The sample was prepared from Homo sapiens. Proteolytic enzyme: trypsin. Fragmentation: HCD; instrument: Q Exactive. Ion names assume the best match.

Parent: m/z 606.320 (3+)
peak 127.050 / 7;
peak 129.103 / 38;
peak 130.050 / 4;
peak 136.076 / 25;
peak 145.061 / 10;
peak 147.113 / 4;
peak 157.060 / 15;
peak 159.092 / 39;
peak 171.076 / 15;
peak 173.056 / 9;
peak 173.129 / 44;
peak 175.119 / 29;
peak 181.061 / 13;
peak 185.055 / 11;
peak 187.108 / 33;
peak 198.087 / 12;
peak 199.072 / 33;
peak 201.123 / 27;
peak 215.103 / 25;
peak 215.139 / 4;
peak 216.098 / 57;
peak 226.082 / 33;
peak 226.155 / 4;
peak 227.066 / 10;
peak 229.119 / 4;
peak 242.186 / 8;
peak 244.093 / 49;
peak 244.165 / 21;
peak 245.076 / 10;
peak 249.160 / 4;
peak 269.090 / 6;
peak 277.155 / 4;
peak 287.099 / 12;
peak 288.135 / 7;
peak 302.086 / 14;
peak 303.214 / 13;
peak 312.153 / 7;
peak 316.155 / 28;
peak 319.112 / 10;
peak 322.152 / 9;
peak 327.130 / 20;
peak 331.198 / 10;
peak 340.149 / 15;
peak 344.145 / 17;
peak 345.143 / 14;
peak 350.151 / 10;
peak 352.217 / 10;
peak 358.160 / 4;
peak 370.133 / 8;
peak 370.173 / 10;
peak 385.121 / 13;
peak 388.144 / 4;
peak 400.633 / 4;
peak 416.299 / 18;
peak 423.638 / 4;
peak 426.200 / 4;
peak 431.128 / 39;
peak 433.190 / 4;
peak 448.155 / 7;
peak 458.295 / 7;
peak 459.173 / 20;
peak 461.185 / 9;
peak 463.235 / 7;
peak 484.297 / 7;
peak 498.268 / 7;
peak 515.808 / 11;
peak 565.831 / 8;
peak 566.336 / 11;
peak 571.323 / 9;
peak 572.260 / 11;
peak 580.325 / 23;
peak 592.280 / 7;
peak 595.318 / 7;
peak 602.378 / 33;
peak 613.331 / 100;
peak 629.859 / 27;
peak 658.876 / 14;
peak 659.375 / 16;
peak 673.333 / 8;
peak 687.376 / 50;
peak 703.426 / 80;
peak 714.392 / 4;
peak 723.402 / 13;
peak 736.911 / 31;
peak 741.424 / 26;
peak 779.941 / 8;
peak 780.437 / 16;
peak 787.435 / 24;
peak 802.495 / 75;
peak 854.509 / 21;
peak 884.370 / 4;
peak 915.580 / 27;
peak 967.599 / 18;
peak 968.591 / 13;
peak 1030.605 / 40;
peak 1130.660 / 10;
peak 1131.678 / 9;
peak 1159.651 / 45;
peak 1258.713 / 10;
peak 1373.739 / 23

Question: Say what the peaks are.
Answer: y(1) +R (175.119), y(2) +K (303.214), y(3) +L (416.299), y(4) +W (602.378), y(5) +T (703.426), y(5)++ (352.217), y(6) +V (802.495), y(7) +I (915.580), y(7)++ (458.295), y(8) +D (1030.605), y(8)++ (515.808), y(9) +E (1159.651), y(9)++ (580.325), y(10) +V (1258.713), y(10)++ (629.859), y(11) +D (1373.739), y(11)++ (687.376), y(12)++ +V (736.911), y(13)++ +T (787.435), b(2) +NE (244.093), b(3) +T (345.143), y(9)-H2O++ (571.323), b(2)-H2O (226.082), b(2)-NH3 (227.066), b(3)-H2O (327.130), b(4)-H2O (426.200), b(8)-H2O (884.370), a(2) (216.098), internal TV-CO (173.129), internal VD-CO (187.108), internal TV (201.123), internal VD (215.103), internal VE (229.119), internal LK (242.186), internal ED (245.076), internal TW (288.135), internal EDI-H2O (340.149), internal DVE (344.145), internal EDI (358.160), internal DVED (459.173), immonium W (159.092)

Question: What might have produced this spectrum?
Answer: NETVDVEDIVTWLKR
Reliability: 0.99
Also possible: none

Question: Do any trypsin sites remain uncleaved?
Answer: Total missed: 1 (after K14).

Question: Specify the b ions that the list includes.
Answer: b2 and b3.